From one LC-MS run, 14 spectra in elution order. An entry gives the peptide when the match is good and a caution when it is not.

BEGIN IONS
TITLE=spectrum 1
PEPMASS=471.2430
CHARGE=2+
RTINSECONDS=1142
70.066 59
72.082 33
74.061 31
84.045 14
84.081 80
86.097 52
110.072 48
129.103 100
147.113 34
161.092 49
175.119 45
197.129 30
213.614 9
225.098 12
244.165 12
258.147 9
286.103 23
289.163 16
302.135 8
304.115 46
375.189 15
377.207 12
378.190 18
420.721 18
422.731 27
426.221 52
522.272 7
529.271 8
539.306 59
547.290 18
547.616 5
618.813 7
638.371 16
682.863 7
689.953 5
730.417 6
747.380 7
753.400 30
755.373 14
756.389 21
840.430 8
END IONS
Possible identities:
1. TSDVIHNR (0.99)
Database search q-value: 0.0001 | From protein: PMS1 homolog 1, mismatch repair system component (Pms1, Q8K119) | Observed mass: 940.471 Da
What each peak is: {"539.306": "y4", "426.221": "y3", "86.097": "immonium L/I", "161.092": "a2", "110.072": "immonium H", "304.115": "b3", "175.119": "y1", "72.082": "immonium V", "74.061": "a1", "753.400": "y6", "286.103": "b3-H2O", "420.721": "y7^2", "638.371": "y5", "289.163": "y2", "377.207": "y6^2", "302.135": "int SDV", "840.430": "y7"}

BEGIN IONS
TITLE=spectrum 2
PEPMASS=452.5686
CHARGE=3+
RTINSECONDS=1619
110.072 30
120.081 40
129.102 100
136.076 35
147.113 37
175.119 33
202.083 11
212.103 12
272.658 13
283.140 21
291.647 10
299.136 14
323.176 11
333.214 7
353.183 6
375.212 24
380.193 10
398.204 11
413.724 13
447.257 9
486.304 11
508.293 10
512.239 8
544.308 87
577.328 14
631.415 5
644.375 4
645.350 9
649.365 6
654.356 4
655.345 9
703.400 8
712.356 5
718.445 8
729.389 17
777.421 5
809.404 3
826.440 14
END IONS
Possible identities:
1. LGASNSPGQPNSVK (0.90)
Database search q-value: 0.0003 | From protein: RNA-binding protein 25 (Rbm25, B2RY56) | Observed mass: 1354.684 Da
What each peak is: {"129.102": "y1-H2O", "544.308": "y5", "147.113": "y1", "283.140": "int PGQ", "729.389": "y7", "826.440": "y8", "299.136": "int NSP", "272.658": "y5^2", "413.724": "y8^2", "398.204": "int PNSV", "380.193": "int PGQP", "447.257": "y4", "655.345": "y6-NH3", "333.214": "y3", "712.356": "y7-NH3", "654.356": "y6-H2O"}

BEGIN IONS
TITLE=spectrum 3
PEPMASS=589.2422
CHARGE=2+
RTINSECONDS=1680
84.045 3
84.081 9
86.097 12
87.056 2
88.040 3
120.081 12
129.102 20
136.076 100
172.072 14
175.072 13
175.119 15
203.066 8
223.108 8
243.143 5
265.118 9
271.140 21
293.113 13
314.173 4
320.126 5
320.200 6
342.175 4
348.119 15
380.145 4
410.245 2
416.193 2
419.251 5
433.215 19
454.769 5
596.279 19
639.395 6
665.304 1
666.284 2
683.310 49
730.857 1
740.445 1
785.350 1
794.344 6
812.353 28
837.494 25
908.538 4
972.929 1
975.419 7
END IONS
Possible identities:
1. DSYESYGNSR (0.99)
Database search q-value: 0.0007 | Observed mass: 1176.470 Da
What each peak is: {"136.076": "immonium Y", "683.310": "y6", "812.353": "y7", "433.215": "y4", "596.279": "y5", "348.119": "b3-H2O", "175.119": "y1", "172.072": "int GN", "293.113": "int YE", "175.072": "a2", "265.118": "int YE-CO", "203.066": "b2", "975.419": "y8", "794.344": "y7-H2O", "380.145": "int SYE", "84.045": "immonium E-H2O", "88.040": "a1", "666.284": "y6-NH3", "87.056": "immonium N", "416.193": "y4-NH3", "665.304": "y6-H2O"}

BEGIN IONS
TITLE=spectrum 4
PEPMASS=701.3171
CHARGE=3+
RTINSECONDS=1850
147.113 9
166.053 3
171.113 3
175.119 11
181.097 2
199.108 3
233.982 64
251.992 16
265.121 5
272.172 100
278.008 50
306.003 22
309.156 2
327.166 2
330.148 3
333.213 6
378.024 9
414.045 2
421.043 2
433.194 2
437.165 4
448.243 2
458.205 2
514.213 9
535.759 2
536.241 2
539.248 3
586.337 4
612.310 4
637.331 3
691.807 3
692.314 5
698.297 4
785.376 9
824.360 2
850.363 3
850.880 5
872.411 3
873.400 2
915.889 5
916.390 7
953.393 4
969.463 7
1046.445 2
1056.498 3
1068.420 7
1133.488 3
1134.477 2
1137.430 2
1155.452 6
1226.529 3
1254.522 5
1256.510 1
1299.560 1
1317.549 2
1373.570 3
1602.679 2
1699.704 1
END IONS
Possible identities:
1. MPTQSDEEKSPSPTAEDPR (0.90)
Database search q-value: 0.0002 | From protein: Metastasis-associated protein MTA3 (Mta3, Q924K8) | Observed mass: 2100.929 Da
What each peak is: {"272.172": "y2", "175.119": "y1", "785.376": "y7", "514.213": "int PTAED", "969.463": "y9", "916.390": "b17^2 iso1", "915.889": "b17^2", "330.148": "b3", "872.411": "y8", "1056.498": "y10", "458.205": "b4", "327.166": "int PTQ", "1046.445": "b9", "309.156": "int PTQ-H2O", "1299.560": "b12-H2O"}

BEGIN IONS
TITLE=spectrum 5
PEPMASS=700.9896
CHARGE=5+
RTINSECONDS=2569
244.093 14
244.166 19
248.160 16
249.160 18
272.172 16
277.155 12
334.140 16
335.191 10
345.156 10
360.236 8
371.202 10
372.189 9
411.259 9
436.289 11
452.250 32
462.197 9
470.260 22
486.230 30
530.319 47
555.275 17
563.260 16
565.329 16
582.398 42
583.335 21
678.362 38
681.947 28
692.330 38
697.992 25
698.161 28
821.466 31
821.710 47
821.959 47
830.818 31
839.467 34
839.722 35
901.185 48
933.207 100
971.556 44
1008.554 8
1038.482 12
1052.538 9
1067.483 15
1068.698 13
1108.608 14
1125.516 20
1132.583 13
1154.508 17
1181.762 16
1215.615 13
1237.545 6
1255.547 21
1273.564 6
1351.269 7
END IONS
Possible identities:
1. FADQKNPPNQSSNERPPSLLVIETKKPPLKK (0.60)
Observed mass: 3499.912 Da
What each peak is: {"933.207": "y25^3", "582.398": "y5", "334.140": "b3", "1181.762": "y10", "462.197": "b4"}

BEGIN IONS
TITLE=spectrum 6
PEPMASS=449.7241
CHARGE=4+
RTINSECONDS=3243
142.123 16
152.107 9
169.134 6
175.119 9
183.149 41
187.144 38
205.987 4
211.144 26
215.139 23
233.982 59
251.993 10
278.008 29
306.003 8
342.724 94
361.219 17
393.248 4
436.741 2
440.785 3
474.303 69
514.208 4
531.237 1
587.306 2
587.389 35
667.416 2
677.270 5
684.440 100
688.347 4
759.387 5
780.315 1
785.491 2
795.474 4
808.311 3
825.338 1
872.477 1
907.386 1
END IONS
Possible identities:
1. QMRDYMVLATHFQR (0.90)
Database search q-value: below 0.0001 | Observed mass: 1794.867 Da
What each peak is: {"175.119": "y1", "759.387": "y6", "677.270": "b5-NH3", "688.347": "y5", "514.208": "b4-NH3", "808.311": "b6-NH3", "587.306": "y4", "436.741": "y7^2", "872.477": "y7", "531.237": "b4", "825.338": "b6", "907.386": "b7-NH3"}

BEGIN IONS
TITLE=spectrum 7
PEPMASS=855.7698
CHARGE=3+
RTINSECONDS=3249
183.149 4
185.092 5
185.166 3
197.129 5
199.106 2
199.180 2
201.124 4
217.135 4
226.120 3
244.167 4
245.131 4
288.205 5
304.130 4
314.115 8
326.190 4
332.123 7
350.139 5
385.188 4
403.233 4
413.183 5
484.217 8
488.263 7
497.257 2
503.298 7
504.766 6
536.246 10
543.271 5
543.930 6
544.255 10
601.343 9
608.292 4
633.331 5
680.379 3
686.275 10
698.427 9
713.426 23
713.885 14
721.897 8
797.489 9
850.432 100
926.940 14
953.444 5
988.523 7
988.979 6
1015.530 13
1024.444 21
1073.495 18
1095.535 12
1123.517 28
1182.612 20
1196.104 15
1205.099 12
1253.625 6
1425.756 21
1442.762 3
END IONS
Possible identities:
1. RSYETMAGAGVPFSANGRPLASGIR (0.90)
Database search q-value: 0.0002 | From protein: Metastasis-associated protein MTA2 (Mta2, Q9R190) | Observed mass: 2564.288 Da
What each peak is: {"1123.517": "b11", "713.426": "y7", "1425.756": "y14-NH3", "1024.444": "b10", "1196.104": "b24^2", "926.940": "b18^2", "1015.530": "y21^2", "1205.099": "y24^2", "536.246": "b4", "721.897": "y14^2", "484.217": "b9^2", "503.298": "y5", "288.205": "y2", "304.130": "int TMA", "1442.762": "y14"}

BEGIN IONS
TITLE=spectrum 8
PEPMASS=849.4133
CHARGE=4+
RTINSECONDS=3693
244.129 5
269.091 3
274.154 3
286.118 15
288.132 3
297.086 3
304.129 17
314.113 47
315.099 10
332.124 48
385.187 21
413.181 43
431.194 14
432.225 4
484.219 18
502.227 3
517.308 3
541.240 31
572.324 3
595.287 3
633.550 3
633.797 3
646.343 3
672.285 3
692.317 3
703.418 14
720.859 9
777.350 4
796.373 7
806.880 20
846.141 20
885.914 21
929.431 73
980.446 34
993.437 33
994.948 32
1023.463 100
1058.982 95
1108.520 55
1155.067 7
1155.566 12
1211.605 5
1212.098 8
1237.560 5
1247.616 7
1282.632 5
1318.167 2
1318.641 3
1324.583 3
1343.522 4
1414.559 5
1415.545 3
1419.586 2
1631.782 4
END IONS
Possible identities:
1. VGSMEGGAAAAALTADDFKPLGVGLSHSENHQEK (0.60)
Observed mass: 3393.624 Da
What each peak is: {"1155.566": "y21^2 iso1", "1212.098": "y22^2 iso1", "1155.067": "y21^2", "1282.632": "y24^2", "244.129": "b3", "1211.605": "y22^2", "1631.782": "y15", "1318.167": "y25^2"}

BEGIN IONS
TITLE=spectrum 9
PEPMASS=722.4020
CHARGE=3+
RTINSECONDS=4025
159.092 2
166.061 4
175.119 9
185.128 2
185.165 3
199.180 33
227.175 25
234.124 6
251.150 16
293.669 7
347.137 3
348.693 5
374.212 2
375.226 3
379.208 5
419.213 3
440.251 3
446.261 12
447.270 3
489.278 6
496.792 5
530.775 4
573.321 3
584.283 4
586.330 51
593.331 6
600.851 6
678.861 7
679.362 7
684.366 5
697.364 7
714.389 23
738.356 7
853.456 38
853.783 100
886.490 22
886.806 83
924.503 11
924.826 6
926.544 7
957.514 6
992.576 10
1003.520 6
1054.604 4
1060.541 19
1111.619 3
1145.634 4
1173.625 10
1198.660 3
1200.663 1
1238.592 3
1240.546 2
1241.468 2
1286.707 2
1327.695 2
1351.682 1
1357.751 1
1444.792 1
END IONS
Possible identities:
1. ITRQEFIDGILASKFPTTK (0.90)
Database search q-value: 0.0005 | From protein: Microtubule-actin cross-linking factor 1, isoforms 6/7 (Macf1, Q69ZZ9) | Observed mass: 2164.184 Da
What each peak is: {"1060.541": "b9", "446.261": "y4", "992.576": "y9", "1173.625": "b10", "1003.520": "b8", "593.331": "y5", "496.792": "y9^2", "530.775": "b9^2", "1145.634": "a10", "440.251": "y8^2", "1286.707": "b11", "1357.751": "b12", "1444.792": "b13"}

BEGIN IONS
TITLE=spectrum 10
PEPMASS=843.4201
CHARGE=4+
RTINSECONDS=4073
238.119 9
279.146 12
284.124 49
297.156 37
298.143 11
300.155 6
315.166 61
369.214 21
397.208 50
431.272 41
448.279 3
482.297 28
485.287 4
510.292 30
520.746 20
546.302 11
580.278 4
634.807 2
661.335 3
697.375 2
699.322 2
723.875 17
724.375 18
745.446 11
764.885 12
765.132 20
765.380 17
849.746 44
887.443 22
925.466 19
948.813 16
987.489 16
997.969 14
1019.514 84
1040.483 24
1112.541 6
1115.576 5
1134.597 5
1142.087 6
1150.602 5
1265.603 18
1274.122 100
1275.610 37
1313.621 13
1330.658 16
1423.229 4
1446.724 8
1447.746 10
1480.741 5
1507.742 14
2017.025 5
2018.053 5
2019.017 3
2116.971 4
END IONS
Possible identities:
1. NSLPDALLPNLLDRTPNEEIDHQNDDQRK (0.90)
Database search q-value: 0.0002 | From protein: Dedicator of cytokinesis protein 7 (Dock7, Q8R1A4) | Observed mass: 3369.651 Da
What each peak is: {"1274.122": "y21^2", "1019.514": "y26^3", "315.166": "b3", "397.208": "int LPDA", "284.124": "int PDA", "849.746": "y21^3", "431.272": "y3", "297.156": "b3-H2O", "510.292": "int PDALL", "1040.483": "y8", "887.443": "y22^3", "520.746": "y8^2", "765.132": "y26^4 iso1", "1265.603": "y21-NH3^2", "765.380": "y26^4 iso2", "948.813": "y24^3", "1330.658": "y22^2", "997.969": "y16^2", "764.885": "y26^4", "298.143": "b3-NH3", "546.302": "y4", "300.155": "int DAL", "580.278": "b6-H2O", "661.335": "y5", "634.807": "y10^2", "699.322": "y11^2"}

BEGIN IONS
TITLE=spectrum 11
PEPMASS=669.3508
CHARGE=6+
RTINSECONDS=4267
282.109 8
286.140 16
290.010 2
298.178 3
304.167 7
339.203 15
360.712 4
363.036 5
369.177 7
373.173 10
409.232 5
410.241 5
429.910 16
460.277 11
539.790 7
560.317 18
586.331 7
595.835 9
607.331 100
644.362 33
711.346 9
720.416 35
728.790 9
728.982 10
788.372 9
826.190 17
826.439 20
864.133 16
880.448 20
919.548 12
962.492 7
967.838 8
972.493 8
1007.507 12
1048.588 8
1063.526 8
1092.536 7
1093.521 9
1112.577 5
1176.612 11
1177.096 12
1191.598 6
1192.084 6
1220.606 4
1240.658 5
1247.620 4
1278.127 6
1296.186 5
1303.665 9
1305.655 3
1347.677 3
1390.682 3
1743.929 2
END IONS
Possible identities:
1. AVDSPLQAGSALSHSPLFSFRPSLEEPAAEAKLPTHPR (0.90)
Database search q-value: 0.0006 | Observed mass: 4010.061 Da
What each peak is: {"607.331": "y5", "720.416": "y6", "644.362": "y12^2", "560.317": "y10^2", "429.910": "y12^3", "864.133": "y23^3", "286.140": "b3", "339.203": "int PLQ", "1177.096": "b23^2", "919.548": "y8", "460.277": "y8^2", "373.173": "b4", "595.835": "y11^2", "967.838": "y26^3", "1048.588": "y9", "369.177": "int EPAA", "304.167": "y5^2", "410.241": "int PLQA", "409.232": "y3", "360.712": "y6^2", "298.178": "int SPL"}

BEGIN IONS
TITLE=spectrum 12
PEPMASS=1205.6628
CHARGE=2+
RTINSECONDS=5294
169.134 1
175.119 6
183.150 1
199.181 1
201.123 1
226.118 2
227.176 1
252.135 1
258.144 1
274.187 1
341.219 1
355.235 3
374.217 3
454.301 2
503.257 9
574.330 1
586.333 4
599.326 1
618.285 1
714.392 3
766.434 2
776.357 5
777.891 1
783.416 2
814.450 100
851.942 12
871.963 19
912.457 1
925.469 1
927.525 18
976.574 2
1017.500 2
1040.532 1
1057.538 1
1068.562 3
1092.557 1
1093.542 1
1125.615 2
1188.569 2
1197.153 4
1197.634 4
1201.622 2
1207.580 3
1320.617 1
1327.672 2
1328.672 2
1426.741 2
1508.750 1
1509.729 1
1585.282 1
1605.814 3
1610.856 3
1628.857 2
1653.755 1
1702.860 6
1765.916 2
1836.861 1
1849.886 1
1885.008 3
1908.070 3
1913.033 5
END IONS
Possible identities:
1. LLQVVDDPQALAIFLRDEQAR (0.90)
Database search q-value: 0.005 | From protein: Glutamate-rich WD repeat-containing protein 1 (Grwd1, Q810D6) | Observed mass: 2409.311 Da
What each peak is: {"814.450": "y14^2", "871.963": "y15^2", "503.257": "y4", "175.119": "y1", "1197.153": "prec-NH3^2", "355.235": "b3", "1908.070": "b17", "1610.856": "y14-NH3", "374.217": "y3", "226.118": "int PQ", "783.416": "b7", "1017.500": "y8-NH3", "454.301": "b4", "1201.622": "y10-NH3", "227.176": "b2", "618.285": "y5", "341.219": "int LQV", "199.181": "a2"}

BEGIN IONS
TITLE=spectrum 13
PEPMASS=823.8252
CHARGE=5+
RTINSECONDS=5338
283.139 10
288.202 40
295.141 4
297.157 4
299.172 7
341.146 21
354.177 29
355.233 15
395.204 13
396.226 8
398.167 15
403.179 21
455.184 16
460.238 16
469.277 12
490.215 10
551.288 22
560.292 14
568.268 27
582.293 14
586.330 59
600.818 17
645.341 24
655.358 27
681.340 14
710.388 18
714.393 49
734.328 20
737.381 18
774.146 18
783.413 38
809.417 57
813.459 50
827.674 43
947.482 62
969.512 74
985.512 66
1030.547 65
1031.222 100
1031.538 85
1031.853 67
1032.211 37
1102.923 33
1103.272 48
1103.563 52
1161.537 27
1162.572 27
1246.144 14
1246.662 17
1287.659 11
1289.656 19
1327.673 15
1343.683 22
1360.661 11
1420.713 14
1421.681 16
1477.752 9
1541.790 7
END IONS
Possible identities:
1. LQLGGPAGDPQQIDAYLEDLLKEDRLPTALHEKSPESA (0.60)
Observed mass: 4114.090 Da
What each peak is: {"947.482": "y25^3", "809.417": "b9", "1162.572": "b12", "403.179": "y4", "355.233": "b3", "1327.673": "y23^2", "1420.713": "y25^2", "1246.144": "y22^2", "469.277": "b5", "490.215": "y5"}

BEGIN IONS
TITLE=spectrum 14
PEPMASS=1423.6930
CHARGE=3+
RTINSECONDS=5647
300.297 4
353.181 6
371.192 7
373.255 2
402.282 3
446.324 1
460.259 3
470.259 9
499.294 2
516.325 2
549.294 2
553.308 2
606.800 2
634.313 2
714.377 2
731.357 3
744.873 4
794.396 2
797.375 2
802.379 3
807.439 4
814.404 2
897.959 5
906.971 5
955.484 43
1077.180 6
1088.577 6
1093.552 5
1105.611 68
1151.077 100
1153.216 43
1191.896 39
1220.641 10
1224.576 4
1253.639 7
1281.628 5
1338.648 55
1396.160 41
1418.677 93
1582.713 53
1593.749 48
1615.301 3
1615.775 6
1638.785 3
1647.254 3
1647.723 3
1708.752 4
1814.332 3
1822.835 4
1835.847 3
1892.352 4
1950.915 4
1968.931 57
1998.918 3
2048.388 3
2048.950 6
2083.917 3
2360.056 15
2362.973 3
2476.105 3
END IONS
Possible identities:
1. [Acetyl]-AGTVVLDDVELREAQRDYLDFLDDEEDQGIYQNKVR (0.90)
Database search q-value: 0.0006 | From protein: DNA replication licensing factor MCM3 (Mcm3, P25206) | Observed mass: 4268.057 Da
What each peak is: {"1151.077": "b20^2", "1105.611": "y9", "1968.931": "y16", "1338.648": "b23^2", "1582.713": "b27^2", "1593.749": "y13", "955.484": "b17^2", "1396.160": "b24^2", "1220.641": "y10", "470.259": "b5", "371.192": "b4", "353.181": "b4-H2O", "1088.577": "y9-NH3", "897.959": "b16^2", "1093.552": "b19^2", "807.439": "y6", "1950.915": "y16-H2O", "1708.752": "y14", "2083.917": "y17", "402.282": "y3", "731.357": "y12-NH3^2", "797.375": "y13^2", "499.294": "y4-NH3", "553.308": "y9^2", "516.325": "y4"}

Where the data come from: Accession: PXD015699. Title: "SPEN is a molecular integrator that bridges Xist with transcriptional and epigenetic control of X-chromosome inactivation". Organism: Mus musculus. Sample details: material: nuclear extract; extract: GFP-trap immunoprecipitate. Protein cleavage by trypsin. Fragmentation: HCD; instrument: Q Exactive HF-X.